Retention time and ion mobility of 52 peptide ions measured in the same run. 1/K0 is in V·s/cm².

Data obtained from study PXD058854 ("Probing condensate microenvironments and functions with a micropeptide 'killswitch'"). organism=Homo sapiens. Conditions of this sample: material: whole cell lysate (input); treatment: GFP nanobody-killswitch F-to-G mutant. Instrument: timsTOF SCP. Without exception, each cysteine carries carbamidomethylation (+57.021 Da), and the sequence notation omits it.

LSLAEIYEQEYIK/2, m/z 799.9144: 46.6 min, 1/K0 1.068
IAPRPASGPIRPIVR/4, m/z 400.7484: 22.7 min, 1/K0 0.789
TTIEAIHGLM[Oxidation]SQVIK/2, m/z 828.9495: 46.9 min, 1/K0 1.136
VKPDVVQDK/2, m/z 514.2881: 12.2 min, 1/K0 0.833
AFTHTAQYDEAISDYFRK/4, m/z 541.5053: 36.5 min, 1/K0 0.819
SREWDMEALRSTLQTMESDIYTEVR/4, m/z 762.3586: 60.7 min, 1/K0 0.969
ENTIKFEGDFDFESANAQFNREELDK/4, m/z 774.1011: 42.2 min, 1/K0 0.972
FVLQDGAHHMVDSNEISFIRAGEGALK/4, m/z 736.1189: 42.8 min, 1/K0 1.028
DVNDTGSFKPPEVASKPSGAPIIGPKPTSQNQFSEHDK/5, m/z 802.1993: 32.0 min, 1/K0 1.050
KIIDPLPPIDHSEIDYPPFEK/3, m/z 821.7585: 45.0 min, 1/K0 0.955
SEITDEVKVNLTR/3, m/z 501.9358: 30.3 min, 1/K0 0.776
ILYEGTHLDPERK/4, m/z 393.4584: 21.8 min, 1/K0 0.726
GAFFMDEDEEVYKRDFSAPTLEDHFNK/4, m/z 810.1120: 43.3 min, 1/K0 0.983
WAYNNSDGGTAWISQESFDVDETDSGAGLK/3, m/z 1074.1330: 46.8 min, 1/K0 1.074
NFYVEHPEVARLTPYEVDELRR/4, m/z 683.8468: 38.4 min, 1/K0 0.935
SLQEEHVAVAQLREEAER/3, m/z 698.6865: 27.7 min, 1/K0 0.978
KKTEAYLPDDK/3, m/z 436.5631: 13.8 min, 1/K0 0.760
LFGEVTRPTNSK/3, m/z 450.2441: 20.8 min, 1/K0 0.782
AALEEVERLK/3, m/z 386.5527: 25.8 min, 1/K0 0.679
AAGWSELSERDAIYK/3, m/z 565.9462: 31.9 min, 1/K0 0.819
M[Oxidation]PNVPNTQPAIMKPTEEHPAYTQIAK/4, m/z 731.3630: 33.4 min, 1/K0 0.995
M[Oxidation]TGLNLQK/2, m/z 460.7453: 23.2 min, 1/K0 0.802
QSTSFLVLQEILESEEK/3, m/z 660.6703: 58.2 min, 1/K0 0.937
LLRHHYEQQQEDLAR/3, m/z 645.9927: 13.5 min, 1/K0 0.881
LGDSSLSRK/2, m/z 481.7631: 11.7 min, 1/K0 0.842
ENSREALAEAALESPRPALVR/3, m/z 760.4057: 35.3 min, 1/K0 1.038
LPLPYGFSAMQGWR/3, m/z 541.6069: 52.4 min, 1/K0 0.827
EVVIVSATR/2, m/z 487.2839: 23.2 min, 1/K0 0.811
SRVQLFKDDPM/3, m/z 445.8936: 30.7 min, 1/K0 0.740
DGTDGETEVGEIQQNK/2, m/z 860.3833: 19.4 min, 1/K0 1.057
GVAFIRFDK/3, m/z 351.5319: 32.9 min, 1/K0 0.697
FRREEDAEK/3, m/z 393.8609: 10.4 min, 1/K0 0.722
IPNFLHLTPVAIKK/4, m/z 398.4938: 42.5 min, 1/K0 0.713
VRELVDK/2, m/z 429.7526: 12.2 min, 1/K0 0.789
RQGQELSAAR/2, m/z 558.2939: 11.2 min, 1/K0 0.888
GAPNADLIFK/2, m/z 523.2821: 34.8 min, 1/K0 0.832
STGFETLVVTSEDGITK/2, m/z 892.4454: 43.2 min, 1/K0 1.105
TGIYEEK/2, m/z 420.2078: 13.6 min, 1/K0 0.769
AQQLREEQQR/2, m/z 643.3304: 10.8 min, 1/K0 0.937
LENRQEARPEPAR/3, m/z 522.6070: 11.0 min, 1/K0 0.841
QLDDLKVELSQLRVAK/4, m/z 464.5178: 41.0 min, 1/K0 0.786
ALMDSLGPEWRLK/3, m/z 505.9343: 42.5 min, 1/K0 0.763
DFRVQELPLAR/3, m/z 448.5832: 38.2 min, 1/K0 0.779
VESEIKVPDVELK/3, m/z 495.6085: 35.8 min, 1/K0 0.801
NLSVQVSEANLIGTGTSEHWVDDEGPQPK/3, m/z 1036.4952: 42.8 min, 1/K0 1.065
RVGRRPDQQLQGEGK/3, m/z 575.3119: 11.2 min, 1/K0 0.823
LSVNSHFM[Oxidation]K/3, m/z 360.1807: 22.8 min, 1/K0 0.668
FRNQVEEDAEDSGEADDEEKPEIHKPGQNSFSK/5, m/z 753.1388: 21.7 min, 1/K0 0.958
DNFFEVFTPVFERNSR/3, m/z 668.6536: 56.2 min, 1/K0 0.853
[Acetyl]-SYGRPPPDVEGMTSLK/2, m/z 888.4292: 35.0 min, 1/K0 1.113
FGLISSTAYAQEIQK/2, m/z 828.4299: 40.3 min, 1/K0 1.084
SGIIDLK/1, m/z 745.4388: 27.5 min, 1/K0 1.061